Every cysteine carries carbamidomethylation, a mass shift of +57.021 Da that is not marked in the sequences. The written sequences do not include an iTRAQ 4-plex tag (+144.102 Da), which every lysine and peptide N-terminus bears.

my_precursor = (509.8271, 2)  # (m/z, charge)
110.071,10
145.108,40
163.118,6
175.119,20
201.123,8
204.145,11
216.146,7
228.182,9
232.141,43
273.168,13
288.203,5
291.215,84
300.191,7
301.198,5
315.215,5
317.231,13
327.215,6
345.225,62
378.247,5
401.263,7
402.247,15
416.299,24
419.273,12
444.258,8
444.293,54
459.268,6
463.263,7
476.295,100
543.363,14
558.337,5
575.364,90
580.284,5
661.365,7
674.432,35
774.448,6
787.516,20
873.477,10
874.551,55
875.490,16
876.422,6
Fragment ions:
145.108,whole tag
204.145,a1
232.141,b1
291.215,y1
317.231,a2
327.215,b2-H2O
345.225,b2
401.263,y2-H2O
402.247,y2-NH3
416.299,a3
419.273,y2
444.293,b3
459.268,y3-NH3
476.295,y3
543.363,b4
558.337,y4-NH3
575.364,y4
674.432,y5
787.516,y6
Peptide call: SLVVGQK (0.99)
Chemical formula: C40[13C]6H83N11[15N]2O12
Calculated monoisotopic mass: 1017.6426 Da
Precursor mass error: -2.9 ppm
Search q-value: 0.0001
Protein's organism: Mus musculus
Order not shown by the fragments: none

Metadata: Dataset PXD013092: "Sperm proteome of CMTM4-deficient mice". The specimen is from Mus musculus. Pooled sperm proteins reduced with DTT, alkylated with iodoacetamide, trypsin digested overnight, iTRAQ labelled; analysed on a Q Exactive. Sample conditions: material: sperm; itraq mix: Cmtm4 knockout and wild type. Proteins were proteolysed with trypsin. The experiment used Q Exactive as its mass spectrometer.